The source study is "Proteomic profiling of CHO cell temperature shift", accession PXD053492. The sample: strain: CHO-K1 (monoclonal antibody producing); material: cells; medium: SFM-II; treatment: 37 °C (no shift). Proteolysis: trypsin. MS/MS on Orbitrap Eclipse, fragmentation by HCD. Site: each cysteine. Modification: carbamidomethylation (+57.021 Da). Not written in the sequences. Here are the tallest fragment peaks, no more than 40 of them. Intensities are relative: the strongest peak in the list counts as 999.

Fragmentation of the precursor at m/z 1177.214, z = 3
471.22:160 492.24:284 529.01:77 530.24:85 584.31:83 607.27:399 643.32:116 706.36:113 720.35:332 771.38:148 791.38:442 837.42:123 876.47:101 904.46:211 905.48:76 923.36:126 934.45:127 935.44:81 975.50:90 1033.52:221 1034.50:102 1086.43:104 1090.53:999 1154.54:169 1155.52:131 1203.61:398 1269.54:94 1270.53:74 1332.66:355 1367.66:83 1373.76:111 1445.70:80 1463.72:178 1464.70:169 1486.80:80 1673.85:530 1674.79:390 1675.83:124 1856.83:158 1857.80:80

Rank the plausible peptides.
{"LTEADLQYGYGGVDMNEPLMEIGELALDMWR": "99%"}

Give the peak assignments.
492.24 y3+; 607.27 y4+; 720.35 y5+; 791.38 y6+; 904.46 y7+; 1033.52 y8+; 1090.53 y9+; 1203.61 y10+; 1332.66 y11+; 1463.72 y12+; 1673.85 y14+; 837.42 y14++; 530.24 b5+; 643.32 b6+; 771.38 b7+; 934.45 b8+; 1154.54 b10+; 1367.66 b13+; 1856.83 b17+; 1445.70 y12-H2O+; 471.22 internal EPLM; 584.31 internal PLMEI

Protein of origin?
Cullin-2 (Cul2, G3HT32), residues 118 to 148.

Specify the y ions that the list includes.
y3, y4, y5, y6, y7, y8, y9, y10, y11, y12 and y14.

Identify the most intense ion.
At m/z 1090.53: y9+, corresponding to the last 9 residues (GELALDMWR), charge 1+.